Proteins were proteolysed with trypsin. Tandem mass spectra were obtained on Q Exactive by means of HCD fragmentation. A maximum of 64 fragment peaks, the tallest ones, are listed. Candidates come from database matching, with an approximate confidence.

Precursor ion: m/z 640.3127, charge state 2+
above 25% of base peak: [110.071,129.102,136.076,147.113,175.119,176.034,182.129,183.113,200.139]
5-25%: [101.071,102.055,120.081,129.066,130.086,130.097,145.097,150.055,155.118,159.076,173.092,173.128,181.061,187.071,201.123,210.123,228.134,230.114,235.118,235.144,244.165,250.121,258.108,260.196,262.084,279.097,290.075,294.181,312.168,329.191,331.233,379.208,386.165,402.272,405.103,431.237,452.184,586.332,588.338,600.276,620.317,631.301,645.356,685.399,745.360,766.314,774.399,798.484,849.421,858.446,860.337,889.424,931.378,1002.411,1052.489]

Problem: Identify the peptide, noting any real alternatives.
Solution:
#1 QVYDEGGEAAIK (0.99)

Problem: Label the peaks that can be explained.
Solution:
101.071 a1
102.055 imm(E)
129.102 y1-H2O
130.086 y1-NH3
136.076 imm(Y)
147.113 y1
159.076 internal EG-CO
187.071 internal EG
200.139 a2
210.123 b2-H2O
228.134 b2
258.108 internal GEA
260.196 y2
279.097 internal YD
331.233 y3
402.272 y4
588.338 y6
631.301 p-H2O^2
645.356 y7
774.399 y8
860.337 b8-H2O
889.424 y9
931.378 b9-H2O
1002.411 b10-H2O
1052.489 y10

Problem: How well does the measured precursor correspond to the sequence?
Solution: The calculated m/z equals 640.3119; accordingly, the error equals +1.3 ppm.

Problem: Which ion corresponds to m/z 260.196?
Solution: The ion at m/z 260.196 is y2, corresponding to the last 2 residues (IK), charge 1+.